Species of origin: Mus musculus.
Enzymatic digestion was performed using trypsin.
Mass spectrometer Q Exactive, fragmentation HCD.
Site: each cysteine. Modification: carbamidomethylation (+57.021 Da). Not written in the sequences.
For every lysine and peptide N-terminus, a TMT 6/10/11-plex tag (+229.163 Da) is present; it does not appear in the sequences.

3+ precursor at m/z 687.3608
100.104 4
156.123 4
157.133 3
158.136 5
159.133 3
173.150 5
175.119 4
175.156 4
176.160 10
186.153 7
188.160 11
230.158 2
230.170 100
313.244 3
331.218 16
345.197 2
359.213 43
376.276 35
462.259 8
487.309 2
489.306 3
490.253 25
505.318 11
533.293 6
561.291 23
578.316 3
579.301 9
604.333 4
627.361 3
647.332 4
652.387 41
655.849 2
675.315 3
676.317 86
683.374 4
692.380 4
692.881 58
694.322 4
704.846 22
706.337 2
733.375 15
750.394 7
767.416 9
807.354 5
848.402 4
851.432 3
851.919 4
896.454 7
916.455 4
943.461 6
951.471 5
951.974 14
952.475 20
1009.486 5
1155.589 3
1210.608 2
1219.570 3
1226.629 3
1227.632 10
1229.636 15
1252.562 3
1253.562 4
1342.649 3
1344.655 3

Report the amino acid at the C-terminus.
K (lysine).

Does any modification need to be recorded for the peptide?
Yes, it carries deamidation on N4.

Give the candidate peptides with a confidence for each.
1. EMAN[Deamidated]MKEDFEK [very high]

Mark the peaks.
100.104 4 ?
156.123 4 ?
157.133 3 ?
158.136 5 ?
159.133 3 ?
173.150 5 ?
175.119 4 ?
175.156 4 ?
176.160 10 ?
186.153 7 ?
188.160 11 ?
230.158 2 ?
230.170 100 cleaved tag
313.244 3 ?
331.218 16 a1
345.197 2 ?
359.213 43 b1
376.276 35 y1
462.259 8 a2
487.309 2 y2-H2O
489.306 3 internal MK
490.253 25 b2
505.318 11 y2
533.293 6 a3
561.291 23 b3
578.316 3 ?
579.301 9 ?
604.333 4 internal N[Deamidated]MK
627.361 3 y6(2+)
647.332 4 b7(2+)
652.387 41 y3
655.849 2 ?
675.315 3 ?
676.317 86 b4
683.374 4 ?
692.380 4 ?
692.881 58 y7(2+)
694.322 4 ?
704.846 22 b8(2+)
706.337 2 ?
733.375 15 internal N[Deamidated]MKE
750.394 7 y8(2+)
767.416 9 y4
807.354 5 b5
848.402 4 ?
851.432 3 y10(2+)
851.919 4 ?
896.454 7 y5
916.455 4 ?
943.461 6 ?
951.471 5 ?
951.974 14 ?
952.475 20 ?
1009.486 5 ?
1155.589 3 ?
1210.608 2 ?
1219.570 3 ?
1226.629 3 ?
1227.632 10 ?
1229.636 15 ?
1252.562 3 ?
1253.562 4 ?
1342.649 3 ?
1344.655 3 ?